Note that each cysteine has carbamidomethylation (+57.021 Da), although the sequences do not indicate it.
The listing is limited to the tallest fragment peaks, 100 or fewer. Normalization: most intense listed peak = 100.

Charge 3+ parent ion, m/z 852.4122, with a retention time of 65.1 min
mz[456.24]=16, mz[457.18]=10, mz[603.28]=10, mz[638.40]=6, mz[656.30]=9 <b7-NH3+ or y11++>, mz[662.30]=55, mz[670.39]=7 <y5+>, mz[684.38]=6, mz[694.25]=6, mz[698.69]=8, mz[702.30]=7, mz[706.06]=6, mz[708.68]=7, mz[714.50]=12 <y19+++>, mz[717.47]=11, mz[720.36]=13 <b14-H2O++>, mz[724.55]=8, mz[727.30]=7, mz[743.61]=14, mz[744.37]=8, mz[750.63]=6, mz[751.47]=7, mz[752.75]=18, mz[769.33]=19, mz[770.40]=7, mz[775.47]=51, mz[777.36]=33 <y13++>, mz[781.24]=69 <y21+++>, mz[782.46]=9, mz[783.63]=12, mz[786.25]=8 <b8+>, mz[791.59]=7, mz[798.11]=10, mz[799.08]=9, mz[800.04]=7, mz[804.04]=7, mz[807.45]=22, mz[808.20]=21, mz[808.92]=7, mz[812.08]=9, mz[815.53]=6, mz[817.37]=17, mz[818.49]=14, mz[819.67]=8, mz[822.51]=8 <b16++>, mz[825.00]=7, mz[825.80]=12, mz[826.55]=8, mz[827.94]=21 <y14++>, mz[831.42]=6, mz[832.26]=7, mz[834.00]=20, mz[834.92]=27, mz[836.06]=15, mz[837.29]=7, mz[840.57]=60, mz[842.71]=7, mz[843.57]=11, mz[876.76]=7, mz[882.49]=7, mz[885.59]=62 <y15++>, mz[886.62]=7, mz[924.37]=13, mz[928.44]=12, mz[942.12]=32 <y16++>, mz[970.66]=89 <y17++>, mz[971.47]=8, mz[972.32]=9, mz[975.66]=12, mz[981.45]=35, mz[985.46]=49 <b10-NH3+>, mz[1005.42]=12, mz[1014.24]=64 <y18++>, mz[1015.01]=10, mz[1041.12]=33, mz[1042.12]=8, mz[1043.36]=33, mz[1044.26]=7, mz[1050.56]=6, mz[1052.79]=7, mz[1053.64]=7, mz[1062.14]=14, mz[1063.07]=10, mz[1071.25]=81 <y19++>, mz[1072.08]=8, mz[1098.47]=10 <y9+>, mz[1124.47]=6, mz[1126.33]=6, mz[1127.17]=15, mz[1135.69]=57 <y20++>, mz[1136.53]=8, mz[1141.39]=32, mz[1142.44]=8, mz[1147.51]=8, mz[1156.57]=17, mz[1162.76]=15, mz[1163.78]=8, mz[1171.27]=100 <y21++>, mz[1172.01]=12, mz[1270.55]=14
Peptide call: TLAENSGLDTQDVIVSLENEHDR, probability 99%
PTMs: none
Formula: C105H171N31O43
Calculated monoisotopic mass: 2554.2147 Da
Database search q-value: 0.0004
Measured neutral mass: 2554.215 Da
Residues the ladder does not order: T1-L2, Q11-I14, V15-S16, L17-E18, N19-R23

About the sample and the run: The peptides result from digestion with trypsin. Fragmentation mode: CID. Fragment masses are of low resolution, good to about 0.5 m/z.